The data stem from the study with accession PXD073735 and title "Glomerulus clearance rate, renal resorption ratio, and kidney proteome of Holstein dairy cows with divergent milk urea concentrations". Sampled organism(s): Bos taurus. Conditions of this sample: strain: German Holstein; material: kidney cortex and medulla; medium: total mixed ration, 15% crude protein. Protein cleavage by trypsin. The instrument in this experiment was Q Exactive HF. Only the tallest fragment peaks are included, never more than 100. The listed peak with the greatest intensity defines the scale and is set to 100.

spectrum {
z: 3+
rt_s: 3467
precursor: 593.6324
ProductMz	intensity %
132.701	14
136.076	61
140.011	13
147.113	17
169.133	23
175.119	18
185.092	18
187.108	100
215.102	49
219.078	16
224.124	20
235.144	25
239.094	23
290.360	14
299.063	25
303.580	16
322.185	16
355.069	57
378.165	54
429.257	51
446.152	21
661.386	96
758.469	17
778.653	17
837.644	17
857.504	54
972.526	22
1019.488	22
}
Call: DVYVDSQDPVSSLQVK - strong, 90%
Elemental formula: C77H123N19O29
Mass error: +1.1 ppm
Intensity explained: 59%
Backbone bonds with an ion: 6 of 15
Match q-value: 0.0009
Protein match: NADH dehydrogenase [ubiquinone] 1 alpha subcomplex assembly factor 4 (NDUFAF4, A4FUH5)
Location: 67-82
Residues the ladder does not order: D1-V2, V4-Q7, P9-V10, S11-V15
Assigned peaks:
a2	187.108
y6	661.386
immonium Y	136.076
b3	378.165
y8	857.504
y8²⁺	429.257
b2	215.102
y9	972.526
internal DSQD	446.152
y1	147.113